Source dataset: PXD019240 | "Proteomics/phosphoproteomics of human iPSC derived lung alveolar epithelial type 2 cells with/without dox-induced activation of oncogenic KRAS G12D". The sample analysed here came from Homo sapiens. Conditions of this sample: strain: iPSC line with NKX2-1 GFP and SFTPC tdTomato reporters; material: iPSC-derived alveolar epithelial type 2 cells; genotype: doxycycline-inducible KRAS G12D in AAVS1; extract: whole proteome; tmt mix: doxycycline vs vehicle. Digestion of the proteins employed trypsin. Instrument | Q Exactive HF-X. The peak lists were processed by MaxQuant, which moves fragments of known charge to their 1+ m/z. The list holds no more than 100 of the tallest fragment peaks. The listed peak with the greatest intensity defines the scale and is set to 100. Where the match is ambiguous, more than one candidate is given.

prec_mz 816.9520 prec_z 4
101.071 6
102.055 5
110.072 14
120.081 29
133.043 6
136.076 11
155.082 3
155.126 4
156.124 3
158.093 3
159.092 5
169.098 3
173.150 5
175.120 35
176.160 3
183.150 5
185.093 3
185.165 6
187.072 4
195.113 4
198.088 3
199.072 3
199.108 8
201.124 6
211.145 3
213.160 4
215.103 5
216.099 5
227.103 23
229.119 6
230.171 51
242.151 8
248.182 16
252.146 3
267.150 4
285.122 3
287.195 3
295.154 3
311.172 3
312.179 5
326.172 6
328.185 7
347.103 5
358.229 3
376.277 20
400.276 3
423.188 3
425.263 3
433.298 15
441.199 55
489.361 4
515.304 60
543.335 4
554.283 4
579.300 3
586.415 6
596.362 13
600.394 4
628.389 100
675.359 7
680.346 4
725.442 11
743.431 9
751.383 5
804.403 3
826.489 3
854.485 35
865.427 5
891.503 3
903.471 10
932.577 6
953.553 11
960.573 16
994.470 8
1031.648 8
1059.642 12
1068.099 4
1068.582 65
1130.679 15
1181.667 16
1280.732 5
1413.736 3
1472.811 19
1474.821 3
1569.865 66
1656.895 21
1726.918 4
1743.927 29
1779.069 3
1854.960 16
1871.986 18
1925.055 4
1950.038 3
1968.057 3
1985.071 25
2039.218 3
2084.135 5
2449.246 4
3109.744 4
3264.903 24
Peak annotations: 101.071 (Q immonium); 102.055 (E immonium); 110.072 (H immonium); 136.076 (Y immonium); 158.093 (y1-NH3); 175.120 (y1); 183.150 (IP-CO internal); 185.093 (SP internal); 185.165 (LV-CO internal); 195.113 (PP internal); 198.088 (QS-H2O internal); 199.108 (PE-CO internal); 201.124 (LD-CO internal); 211.145 (IP internal); 213.160 (LV internal); 215.103 (VD internal); 216.099 (QS internal); 227.103 (PE internal); 229.119 (LD internal); 230.171 (cleaved tag); 242.151 (IQ internal); 287.195 (b1); 295.154 (y2-NH3); 312.179 (y2); 326.172 (DIP internal); 328.185 (VDL internal); 400.276 (b2); 425.263 (y3); 441.199 (PEVD internal); 515.304 (b3); 554.283 (PEVDL internal); 600.394 (a4); 628.389 (b4); 675.359 (y5); 725.442 (b5); 804.403 (y6); 826.489 (a6); 854.485 (b6); 903.471 (y7); 953.553 (b7); 1068.582 (b8); 1181.667 (b9); 1280.732 (b10); 1472.811 (y10); 1569.865 (y11); 1656.895 (y12); 1743.927 (y13); 1854.960 (y14-NH3); 1871.986 (y14); 1968.057 (y15-NH3); 1985.071 (y15); 2084.135 (y16)
Leading candidate: [+229.1629]-GLDIPEVDLVIQSSPPK[+229.1629]DVESYIHR
How sure: near certain
Calculated mass: 3263.7807 Da | Cleavages seen: 21 of 24 | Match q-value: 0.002 | Taxon: Homo sapiens | Measured neutral mass: 3263.779 Da | Stretches of unproven order: P16-D18, S21-Y22